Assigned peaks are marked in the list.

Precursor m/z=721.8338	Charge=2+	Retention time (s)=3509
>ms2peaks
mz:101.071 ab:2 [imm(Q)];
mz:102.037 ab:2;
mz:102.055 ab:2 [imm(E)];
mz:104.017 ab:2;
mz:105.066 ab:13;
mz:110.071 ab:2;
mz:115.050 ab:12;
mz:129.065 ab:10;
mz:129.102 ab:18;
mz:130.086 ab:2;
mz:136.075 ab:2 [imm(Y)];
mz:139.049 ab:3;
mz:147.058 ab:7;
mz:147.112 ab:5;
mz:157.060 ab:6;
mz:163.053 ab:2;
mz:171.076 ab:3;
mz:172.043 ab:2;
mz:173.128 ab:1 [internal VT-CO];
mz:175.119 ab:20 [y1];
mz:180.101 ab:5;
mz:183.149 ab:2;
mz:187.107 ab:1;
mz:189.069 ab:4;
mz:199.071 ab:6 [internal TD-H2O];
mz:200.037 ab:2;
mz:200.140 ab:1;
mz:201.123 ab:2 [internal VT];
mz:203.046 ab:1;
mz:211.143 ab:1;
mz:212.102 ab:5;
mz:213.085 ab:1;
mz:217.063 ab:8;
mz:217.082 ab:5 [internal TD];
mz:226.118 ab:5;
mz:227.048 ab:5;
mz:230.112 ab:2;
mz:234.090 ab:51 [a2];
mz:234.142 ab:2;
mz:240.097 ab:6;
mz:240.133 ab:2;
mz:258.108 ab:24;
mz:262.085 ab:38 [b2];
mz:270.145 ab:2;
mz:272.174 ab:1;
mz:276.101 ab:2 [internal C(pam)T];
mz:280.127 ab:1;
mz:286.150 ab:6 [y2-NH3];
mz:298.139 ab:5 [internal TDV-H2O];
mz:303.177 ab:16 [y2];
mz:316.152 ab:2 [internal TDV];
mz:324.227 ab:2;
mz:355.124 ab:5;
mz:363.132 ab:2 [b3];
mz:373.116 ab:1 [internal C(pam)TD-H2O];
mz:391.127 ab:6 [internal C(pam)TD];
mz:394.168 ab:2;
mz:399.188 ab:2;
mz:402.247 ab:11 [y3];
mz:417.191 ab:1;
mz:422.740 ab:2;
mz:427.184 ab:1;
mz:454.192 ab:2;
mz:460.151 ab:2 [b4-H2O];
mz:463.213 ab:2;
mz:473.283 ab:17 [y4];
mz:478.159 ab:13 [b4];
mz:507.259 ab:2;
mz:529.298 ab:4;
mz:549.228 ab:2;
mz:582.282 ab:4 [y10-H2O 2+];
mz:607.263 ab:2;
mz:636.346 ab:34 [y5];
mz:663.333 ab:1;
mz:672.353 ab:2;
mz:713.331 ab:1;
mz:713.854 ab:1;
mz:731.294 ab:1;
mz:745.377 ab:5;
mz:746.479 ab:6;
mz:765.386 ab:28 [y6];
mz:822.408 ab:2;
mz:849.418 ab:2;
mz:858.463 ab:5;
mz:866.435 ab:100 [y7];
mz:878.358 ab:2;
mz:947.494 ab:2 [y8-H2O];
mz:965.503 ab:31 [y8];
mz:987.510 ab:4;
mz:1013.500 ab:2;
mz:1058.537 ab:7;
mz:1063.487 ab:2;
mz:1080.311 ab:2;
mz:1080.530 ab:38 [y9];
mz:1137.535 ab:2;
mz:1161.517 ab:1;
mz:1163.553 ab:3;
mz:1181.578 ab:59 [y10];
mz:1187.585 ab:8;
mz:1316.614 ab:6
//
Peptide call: SC(pam)TDVTEYAVQR
Est. probability: 0.75
Could also be: n/a

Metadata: In terms of species, the sample is from Mus musculus. Experimental condition: strain: Pkd1 flox/flox; Pax8rtTA; TetOCre; material: primary kidney cell culture; extract: anti-Anks3 immunoprecipitate, 75 kDa gel band. Digestion was done with trypsin. Analysis was carried out on Q Exactive Plus.